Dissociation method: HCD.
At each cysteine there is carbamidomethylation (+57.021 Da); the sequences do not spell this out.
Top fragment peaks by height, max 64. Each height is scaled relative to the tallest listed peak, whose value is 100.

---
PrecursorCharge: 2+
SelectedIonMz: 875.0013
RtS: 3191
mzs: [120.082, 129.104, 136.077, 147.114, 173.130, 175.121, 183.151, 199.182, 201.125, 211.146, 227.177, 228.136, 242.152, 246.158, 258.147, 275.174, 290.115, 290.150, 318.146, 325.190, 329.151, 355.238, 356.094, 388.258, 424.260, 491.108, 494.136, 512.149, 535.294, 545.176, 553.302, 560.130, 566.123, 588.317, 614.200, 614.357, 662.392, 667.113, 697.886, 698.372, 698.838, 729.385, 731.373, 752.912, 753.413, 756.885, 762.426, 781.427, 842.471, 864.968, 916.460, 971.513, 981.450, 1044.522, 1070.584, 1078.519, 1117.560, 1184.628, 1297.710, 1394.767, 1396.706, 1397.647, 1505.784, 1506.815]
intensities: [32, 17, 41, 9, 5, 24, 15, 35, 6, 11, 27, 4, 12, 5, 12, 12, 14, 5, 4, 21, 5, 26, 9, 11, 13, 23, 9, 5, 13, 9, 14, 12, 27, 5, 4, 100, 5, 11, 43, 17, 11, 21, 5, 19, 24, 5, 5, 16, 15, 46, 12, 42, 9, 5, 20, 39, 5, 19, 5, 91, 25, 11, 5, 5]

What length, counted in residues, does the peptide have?
Length: 15 residues.

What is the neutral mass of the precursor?
1747.988 Da, where the mass equals 2 times (m/z − 1.00728).

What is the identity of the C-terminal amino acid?
Lysine (K)

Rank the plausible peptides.
LLQPLNVEIDPEIQK
P(correct): 0.99
Other contenders: none close

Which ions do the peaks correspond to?
mz,ion
129.104,y1-H2O
147.114,y1
183.151,internal-PL-CO
199.182,a2
211.146,internal-PL
227.177,b2
228.136,internal-LN
242.152,internal-LQ
258.147,y2-NH3
275.174,y2
325.190,internal-PLN
355.238,b3
388.258,y3
424.260,internal-PLNV
553.302,internal-PLNVE
614.357,y5
662.392,b6-NH3
697.886,y12²⁺
729.385,y6
752.912,y13-H2O²⁺
753.413,y13-H2O²⁺ isotope
842.471,y7
971.513,y8
1070.584,y9
1184.628,y10
1297.710,y11
1394.767,y12

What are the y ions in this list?
y1, y2, y3, y5, y6, y7, y8, y9, y10, y11 and y12.

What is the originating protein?
Keratin, type II cytoskeletal 1 (KRT1, P04264), residues 161 to 175.

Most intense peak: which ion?
m/z 614.357 is assigned as y5, that is, the last 5 residues (PEIQK), charge 1+.